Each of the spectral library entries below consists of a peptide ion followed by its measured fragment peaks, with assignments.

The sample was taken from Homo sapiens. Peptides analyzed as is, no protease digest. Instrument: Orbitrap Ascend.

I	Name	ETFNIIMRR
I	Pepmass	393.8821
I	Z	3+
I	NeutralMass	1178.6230
mz | relative abundance | label
119.086 | 2 | 
120.081 | 21 | Imm-F
133.101 | 11 | 
136.062 | 16 | 
140.071 | 7 | 
143.086 | 4 | 
151.112 | 2 | 
161.096 | 8 | 
175.119 | 4 | y1
179.107 | 2 | 
185.092 | 4 | 
200.140 | 2 | 
235.108 | 2 | 
253.144 | 100 | 
262.119 | 3 | 
271.143 | 2 | 
297.039 | 3 | 
299.046 | 2 | 
320.127 | 2 | 
334.050 | 3 | 
348.071 | 4 | 
358.141 | 3 | 
376.152 | 12 | 
396.095 | 3 | 
421.091 | 3 | 
439.102 | 18 | 
443.232 | 3 | 
445.234 | 2 | y3-NH3
466.761 | 3 | y7-NH3 2+
532.219 | 3 | 
558.319 | 4 | y4-NH3
575.344 | 8 | y4
654.254 | 2 | 
688.429 | 11 | y5
785.443 | 8 | y6-NH3
802.471 | 31 | y6
813.437 | 7 | 
949.540 | 36 | y7
960.501 | 3 | 
1050.589 | 6 | y8
Match confidence: confident, 99%